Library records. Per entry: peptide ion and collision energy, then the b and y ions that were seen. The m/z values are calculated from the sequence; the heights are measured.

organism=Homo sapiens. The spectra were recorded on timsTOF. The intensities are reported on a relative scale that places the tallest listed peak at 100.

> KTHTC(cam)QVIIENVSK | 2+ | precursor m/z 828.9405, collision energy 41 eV
367.209/100 b3;447.256/34 y4;468.257/50 b4;576.299/41 y5;689.383/39 y6;756.346/19 b6
802.467/36 y7;901.535/22 y8;968.498/18 b8;1081.582/33 b9;1189.625/15 y10;1423.736/28 b12

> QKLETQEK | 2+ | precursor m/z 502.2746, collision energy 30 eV
276.155/94 y2;370.245/11 b3;505.262/100 y4;600.335/67 b5;634.304/68 y5;747.388/91 y6
875.483/82 y7

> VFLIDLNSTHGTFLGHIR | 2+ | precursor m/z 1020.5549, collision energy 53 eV
247.144/100 b2;360.228/70 b3;473.312/52 b4;482.283/63 y4;701.423/57 b6;742.436/74 y6
815.466/55 b7;843.484/27 y7;900.505/48 y8;902.498/52 b8;1037.564/37 y9;1138.612/23 y10
1225.644/52 y11;1339.687/29 y12;1452.771/39 y13

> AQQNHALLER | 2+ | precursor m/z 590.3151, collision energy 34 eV
304.162/59 y2;328.162/100 b3;530.330/50 y4;579.263/39 b5;601.367/54 y5;650.300/33 b6
738.426/68 y6;763.385/31 b7;852.469/82 y7;876.469/36 b8;980.527/47 y8;1005.511/28 b9

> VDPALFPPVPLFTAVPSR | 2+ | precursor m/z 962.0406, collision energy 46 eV
215.103/30 b2;312.155/37 b3;383.193/30 b4;496.277/59 b5;643.345/100 b6;740.398/11 b7
777.425/46 y7;987.562/28 y9;1183.683/38 y11;1280.736/45 y12;1427.805/28 y13

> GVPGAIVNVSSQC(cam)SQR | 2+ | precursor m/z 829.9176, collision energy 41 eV
382.208/45 b5;390.210/100 y3;594.361/84 b7;708.404/50 b8;765.331/43 y6;807.472/43 b9
852.363/92 y7;951.431/11 y8;1065.474/89 y9;1164.543/65 y10;1277.627/54 y11

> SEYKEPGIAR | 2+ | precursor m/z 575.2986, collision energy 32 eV
359.240/27 y3;416.262/52 y4;508.240/30 b4;513.314/100 y5;637.283/33 b5;642.357/65 y6
770.452/26 y7;904.441/5 b8;933.515/62 y8;975.478/22 b9